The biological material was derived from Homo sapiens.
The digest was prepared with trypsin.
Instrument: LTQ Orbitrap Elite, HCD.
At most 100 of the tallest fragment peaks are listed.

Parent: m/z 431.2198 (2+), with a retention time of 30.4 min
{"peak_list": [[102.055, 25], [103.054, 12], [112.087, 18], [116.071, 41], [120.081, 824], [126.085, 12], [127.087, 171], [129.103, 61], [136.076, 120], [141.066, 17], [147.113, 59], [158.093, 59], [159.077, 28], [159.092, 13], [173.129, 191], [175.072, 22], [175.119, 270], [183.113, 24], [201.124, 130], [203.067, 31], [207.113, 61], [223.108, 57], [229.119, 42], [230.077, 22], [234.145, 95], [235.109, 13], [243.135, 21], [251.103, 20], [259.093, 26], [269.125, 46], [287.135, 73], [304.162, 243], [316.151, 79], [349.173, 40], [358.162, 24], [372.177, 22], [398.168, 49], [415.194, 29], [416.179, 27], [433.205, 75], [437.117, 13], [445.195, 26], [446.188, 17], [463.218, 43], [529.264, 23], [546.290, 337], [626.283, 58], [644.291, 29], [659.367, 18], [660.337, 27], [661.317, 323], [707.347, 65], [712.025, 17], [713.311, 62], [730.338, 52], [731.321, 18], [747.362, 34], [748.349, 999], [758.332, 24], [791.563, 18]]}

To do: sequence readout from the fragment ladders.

Precursor neutral mass is 860.425 Da (m/z 431.2198, charge state 2+).

y series, read from the C-terminus, beginning at water plus a proton (19.018):
y1 175.119: +156.101 = R
y2 304.162: +129.043 = E
y3 433.205: +129.043 = E
y4 546.290: +113.085 = L/I
y5 661.317: +115.027 = D
y6 748.349: +87.032 = S
Gap from the last y ion to MH+: 113.08 = L/I

Take a proton (1.007) as the start and read the b series from the N-terminus:
b2 201.124: +200.117 = a gap (could be L/I + S, or T + V, in either order)
b3 316.151: +115.027 = D

ISDLEER matches; calculated mass 860.424 Da. Caveat: nothing in these steps tells L from I.

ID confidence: 0.99
Annotated peaks: 102.06 Imm-E; 112.09 Imm-R-NH3; 158.09 y1-NH3; 173.13 a2; 175.07 int. SD-CO; 175.12 y1; 183.11 b2-H2O; 201.12 b2; 203.07 int. SD; 229.12 int. DL; 243.14 int. LE; 259.09 int. EE; 287.14 y2-NH3; 304.16 y2; 316.15 b3; 358.16 int. DLE; 372.18 int. LEE; 415.19 y3-H2O; 416.18 y3-NH3; 433.21 y3; 445.20 int. SDLE; 529.26 y4-NH3; 546.29 y4; 644.29 y5-NH3; 661.32 y5; 730.34 y6-H2O; 731.32 y6-NH3; 748.35 y6